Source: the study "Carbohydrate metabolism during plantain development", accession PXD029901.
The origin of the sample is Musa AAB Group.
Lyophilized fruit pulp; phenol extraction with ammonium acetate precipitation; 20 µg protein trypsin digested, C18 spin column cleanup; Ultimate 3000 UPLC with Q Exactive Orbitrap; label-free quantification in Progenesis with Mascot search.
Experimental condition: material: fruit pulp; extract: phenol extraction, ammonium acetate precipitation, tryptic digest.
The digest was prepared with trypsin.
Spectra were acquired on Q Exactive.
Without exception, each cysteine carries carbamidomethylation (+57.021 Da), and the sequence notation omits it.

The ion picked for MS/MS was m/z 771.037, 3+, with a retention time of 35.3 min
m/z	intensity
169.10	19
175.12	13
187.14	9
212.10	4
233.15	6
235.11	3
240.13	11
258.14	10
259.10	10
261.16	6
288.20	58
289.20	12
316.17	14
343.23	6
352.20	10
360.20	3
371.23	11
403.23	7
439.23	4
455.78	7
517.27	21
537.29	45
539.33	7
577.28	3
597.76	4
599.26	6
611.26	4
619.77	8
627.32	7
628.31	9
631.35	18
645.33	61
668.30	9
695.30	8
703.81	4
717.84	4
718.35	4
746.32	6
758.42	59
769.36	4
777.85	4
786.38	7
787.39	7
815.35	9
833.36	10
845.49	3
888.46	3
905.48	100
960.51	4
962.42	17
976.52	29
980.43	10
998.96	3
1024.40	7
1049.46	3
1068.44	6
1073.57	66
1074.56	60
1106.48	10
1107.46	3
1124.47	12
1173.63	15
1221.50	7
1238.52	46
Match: TIHSCFSFSGNPAFLQNDIR (confidence 0.99)
Elemental formula: C102H151N29O31S
Theoretical neutral mass: 2310.0852 Da
Share of listed intensity explained: 75%
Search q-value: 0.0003
Stretches of unproven order: T1-H3, S9-G10
Ion assignments: internal-PA 169.10; y1 175.12; internal-NP 212.10; internal-FS 235.11; internal-SGN 259.10; internal-FL 261.16; y2 288.20; internal-PAF 316.17; b3 352.20; y3 403.23; b4 439.23; y4 517.27; y9++ 537.29; b5 599.26; b11-NH3++ 611.26; b11++ 619.77; y5-H2O 627.32; y5-NH3 628.31; y5 645.33; b12++ 668.30; b13-NH3++ 695.30; b13++ 703.81; b6 746.32; y6 758.42; b7-H2O 815.35; b7 833.36; y7-NH3 888.46; y7 905.48; b8-H2O 962.42; y8 976.52; b8 980.43; b9-H2O 1049.46; y9 1073.57; b10-H2O 1106.48; b10 1124.47; b11-NH3 1221.50; b11 1238.52